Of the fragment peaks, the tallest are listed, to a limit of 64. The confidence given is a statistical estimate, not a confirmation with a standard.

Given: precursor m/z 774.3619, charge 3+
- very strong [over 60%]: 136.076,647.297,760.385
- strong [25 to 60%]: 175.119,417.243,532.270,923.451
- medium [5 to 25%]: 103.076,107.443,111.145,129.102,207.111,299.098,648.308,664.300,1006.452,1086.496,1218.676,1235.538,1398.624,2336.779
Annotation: {"175.119": "y1", "417.243": "y3", "532.270": "y4", "647.297": "y5", "760.385": "y6", "923.451": "y7", "1086.496": "y8", "664.300": "b5", "1006.452": "b8", "1398.624": "b12", "136.076": "imm(Y)"}
Peptide: SREYQLNDSAAYYLN(deam)DLER
Confidence: confident, 99%
Mods: deamidation on N15; Chemical formula: C100H149N27O37; Precursor error: +1.3 ppm; Share of listed intensity explained: 82%; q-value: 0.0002; Protein: Guanine nucleotide-binding protein G(i) subunit alpha-2 (GNAI2, P04899); Position in protein: 144-162; Taxon: Homo sapiens; Observed mass: 2320.064 Da

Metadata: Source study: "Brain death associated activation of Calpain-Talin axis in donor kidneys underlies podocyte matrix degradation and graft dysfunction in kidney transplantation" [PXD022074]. The biological source of the sample is Homo sapiens. Sample details: run type: fraction series; material: kidney cortex biopsy, pooled; fraction: gel slice 16. Peptides were generated by digestion with trypsin. The instrument used was Q Exactive HF.